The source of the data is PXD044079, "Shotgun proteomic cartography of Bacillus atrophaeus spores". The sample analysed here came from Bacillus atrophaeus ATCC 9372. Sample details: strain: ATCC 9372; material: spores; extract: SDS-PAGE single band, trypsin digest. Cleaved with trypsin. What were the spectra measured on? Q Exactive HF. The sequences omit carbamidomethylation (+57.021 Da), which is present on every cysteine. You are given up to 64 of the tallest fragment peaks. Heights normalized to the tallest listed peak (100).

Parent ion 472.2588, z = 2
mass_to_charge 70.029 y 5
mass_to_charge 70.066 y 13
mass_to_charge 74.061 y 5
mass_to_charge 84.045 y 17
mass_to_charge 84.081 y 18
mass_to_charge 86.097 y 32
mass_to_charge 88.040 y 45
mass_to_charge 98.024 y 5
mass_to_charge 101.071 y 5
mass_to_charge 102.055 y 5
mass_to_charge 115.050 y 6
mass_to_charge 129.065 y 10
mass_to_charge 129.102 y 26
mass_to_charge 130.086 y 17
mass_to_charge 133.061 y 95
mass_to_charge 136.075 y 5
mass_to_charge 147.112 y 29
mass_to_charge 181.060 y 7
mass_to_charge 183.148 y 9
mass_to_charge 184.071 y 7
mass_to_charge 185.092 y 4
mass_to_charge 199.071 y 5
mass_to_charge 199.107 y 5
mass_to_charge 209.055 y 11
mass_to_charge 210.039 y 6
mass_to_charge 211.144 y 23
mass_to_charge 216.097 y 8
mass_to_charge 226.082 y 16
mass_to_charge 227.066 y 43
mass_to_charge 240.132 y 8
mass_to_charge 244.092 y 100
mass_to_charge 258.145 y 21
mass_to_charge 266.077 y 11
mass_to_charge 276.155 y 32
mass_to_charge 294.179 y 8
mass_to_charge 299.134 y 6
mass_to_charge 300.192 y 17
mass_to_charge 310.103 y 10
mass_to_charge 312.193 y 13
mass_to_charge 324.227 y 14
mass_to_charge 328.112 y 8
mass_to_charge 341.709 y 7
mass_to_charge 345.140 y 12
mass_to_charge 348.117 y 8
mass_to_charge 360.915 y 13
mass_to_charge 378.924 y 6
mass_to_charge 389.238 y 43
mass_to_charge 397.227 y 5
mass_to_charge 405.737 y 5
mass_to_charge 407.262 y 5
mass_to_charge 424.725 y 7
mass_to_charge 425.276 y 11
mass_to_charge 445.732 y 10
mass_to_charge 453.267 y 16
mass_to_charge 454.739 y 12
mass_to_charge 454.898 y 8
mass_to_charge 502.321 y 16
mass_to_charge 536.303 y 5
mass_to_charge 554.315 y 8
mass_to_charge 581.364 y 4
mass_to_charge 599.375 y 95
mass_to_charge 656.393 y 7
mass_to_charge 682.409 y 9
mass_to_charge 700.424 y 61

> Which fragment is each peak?
147.112 -> y1 | 276.155 -> y2 | 389.238 -> y3 | 502.321 -> y4 | 599.375 -> y5 | 300.192 -> y5^2 | 700.424 -> y6 | 244.092 -> b2 | 345.140 -> b3 | 129.102 -> y1-H2O | 130.086 -> y1-NH3 | 258.145 -> y2-H2O | 581.364 -> y5-H2O | 682.409 -> y6-H2O | 341.709 -> y6-H2O^2 | 405.737 -> y7-H2O^2 | 226.082 -> b2-H2O | 227.066 -> b2-NH3 | 328.112 -> b3-NH3 | 88.040 -> a1 | 216.097 -> a2 | 183.148 -> internal PL-CO | 199.107 -> internal TP | 211.144 -> internal PL | 294.179 -> internal TPL-H2O | 312.193 -> internal TPL | 324.227 -> internal PLL | 425.276 -> internal TPLL | 453.267 -> internal PLLE | 70.066 -> P immonium | 74.061 -> T immonium | 84.045 -> E-H2O immonium | 84.081 -> K-NH3 immonium | 86.097 -> L/I immonium | 101.071 -> Q immonium | 102.055 -> E immonium

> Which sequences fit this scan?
{"DQTPLLEK": "near certain, 99%"}

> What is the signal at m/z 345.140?
Peak at m/z 345.140, assigned b3: the first 3 residues (DQT), charge 1+.